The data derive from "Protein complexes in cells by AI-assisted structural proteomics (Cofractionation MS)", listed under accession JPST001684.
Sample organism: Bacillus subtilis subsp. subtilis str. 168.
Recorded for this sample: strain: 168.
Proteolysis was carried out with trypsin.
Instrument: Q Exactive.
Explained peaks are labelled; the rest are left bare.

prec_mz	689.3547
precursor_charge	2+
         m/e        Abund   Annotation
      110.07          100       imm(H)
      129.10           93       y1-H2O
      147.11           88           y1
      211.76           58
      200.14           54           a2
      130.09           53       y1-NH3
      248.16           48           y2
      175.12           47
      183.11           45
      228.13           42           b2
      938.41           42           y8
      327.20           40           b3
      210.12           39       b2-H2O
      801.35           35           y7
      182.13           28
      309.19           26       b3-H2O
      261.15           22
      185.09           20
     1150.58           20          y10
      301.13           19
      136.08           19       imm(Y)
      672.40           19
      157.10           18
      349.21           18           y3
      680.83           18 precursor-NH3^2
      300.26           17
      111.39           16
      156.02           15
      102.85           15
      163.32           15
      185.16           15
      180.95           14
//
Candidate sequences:
1. QVVLHDSSYTTK [confident, 99%]
Modified residues: none | Molecular formula: C60H96N16O21 | Calculated monoisotopic mass: 1376.6936 Da | Share of listed intensity explained: 66% | Bond coverage: 7 of 11 | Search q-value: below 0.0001 | Protein match: Flagellar assembly factor FliW (fliW, P96503) | Taxon: Bacillus subtilis | Neutral mass: 1376.695 Da